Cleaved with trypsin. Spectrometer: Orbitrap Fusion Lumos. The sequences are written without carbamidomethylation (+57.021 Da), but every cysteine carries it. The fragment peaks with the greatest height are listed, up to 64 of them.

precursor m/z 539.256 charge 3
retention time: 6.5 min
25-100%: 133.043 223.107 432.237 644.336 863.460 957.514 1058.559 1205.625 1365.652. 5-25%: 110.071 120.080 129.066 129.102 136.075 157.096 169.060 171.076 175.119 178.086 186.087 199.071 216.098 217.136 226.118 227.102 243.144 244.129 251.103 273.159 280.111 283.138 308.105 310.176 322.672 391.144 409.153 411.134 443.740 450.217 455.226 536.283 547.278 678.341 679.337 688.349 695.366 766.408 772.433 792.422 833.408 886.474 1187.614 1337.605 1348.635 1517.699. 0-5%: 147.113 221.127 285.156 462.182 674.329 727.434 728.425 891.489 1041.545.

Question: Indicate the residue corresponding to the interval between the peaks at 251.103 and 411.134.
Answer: gap=160.031; residue=cysteine (C) with carbamidomethylation; residue mass=160.031

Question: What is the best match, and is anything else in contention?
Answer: SYCFTANKPDGSIR
Confidence: confident, 99%

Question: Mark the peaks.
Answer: 120.080 immonium F, 133.043 immonium C(cam), 136.075 immonium Y, 175.119 y1, 186.087 internal-AN, 223.107 a2, 243.144 internal-NK, 251.103 b2, 280.111 internal-CF-CO, 308.105 internal-CF, 322.672 y6(2+), 391.144 internal-CFT-H2O, 409.153 internal-CFT, 411.134 b3, 443.740 y8(2+), 455.226 internal-NKPD, 547.278 y5, 644.336 y6, 674.329 y12-H2O(2+), 772.433 y7, 886.474 y8, 957.514 y9, 1058.559 y10, 1187.614 y11-H2O, 1205.625 y11, 1348.635 y12-NH3, 1365.652 y12

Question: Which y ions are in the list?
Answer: y1, y5, y6, y7, y8, y9, y10, y11 and y12.

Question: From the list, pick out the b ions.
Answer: b2 and b3.

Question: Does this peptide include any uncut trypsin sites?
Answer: No site was missed.